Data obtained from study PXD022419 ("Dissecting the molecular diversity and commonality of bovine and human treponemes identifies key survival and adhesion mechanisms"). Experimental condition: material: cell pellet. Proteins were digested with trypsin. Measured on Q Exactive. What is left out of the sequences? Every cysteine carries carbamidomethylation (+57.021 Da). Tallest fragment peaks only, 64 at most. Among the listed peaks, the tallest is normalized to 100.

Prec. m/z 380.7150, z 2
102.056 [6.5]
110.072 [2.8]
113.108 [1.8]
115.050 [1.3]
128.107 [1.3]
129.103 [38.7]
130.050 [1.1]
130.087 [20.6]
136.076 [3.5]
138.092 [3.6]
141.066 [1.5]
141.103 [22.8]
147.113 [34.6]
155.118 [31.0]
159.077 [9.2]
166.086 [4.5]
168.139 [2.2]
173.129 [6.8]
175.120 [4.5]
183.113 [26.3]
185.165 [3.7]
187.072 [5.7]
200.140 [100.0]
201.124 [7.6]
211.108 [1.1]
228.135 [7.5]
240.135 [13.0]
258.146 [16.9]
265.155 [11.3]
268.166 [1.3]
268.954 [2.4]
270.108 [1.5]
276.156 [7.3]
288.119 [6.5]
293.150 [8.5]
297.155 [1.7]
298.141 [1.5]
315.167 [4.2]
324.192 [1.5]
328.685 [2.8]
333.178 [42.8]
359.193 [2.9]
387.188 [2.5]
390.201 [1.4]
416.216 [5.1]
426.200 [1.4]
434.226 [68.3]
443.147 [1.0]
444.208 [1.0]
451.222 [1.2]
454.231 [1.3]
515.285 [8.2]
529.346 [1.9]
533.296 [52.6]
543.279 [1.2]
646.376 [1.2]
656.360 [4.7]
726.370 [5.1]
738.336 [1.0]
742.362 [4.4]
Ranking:
1. NIVTGEK, probability 99%
Modified residues: none; Chemical formula: C32H57N9O12; Theoretical neutral mass: 759.4127 Da; Mass error: +3.6 ppm; Share of listed intensity explained: 76%; Bond coverage: 6 of 6; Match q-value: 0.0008; Neutral mass: 759.415 Da; Order taken from the database: none
Interpreted peaks: 102.056: Imm-E; 129.103: y1-18; 130.087: y1-17; 141.066: int TG-18; 147.113: y1; 159.077: int TG; 173.129: int VT-28; 183.113: int VT-18; 187.072: int GE; 200.140: a2; 201.124: int VT; 211.108: b2-17; 228.135: b2; 258.146: y2-18; 270.108: int TGE-18; 276.156: y2; 288.119: int TGE; 315.167: y3-18; 333.178: y3; 387.188: int VTGE; 416.216: y4-18; 434.226: y4; 515.285: y5-18; 533.296: y5; 646.376: y6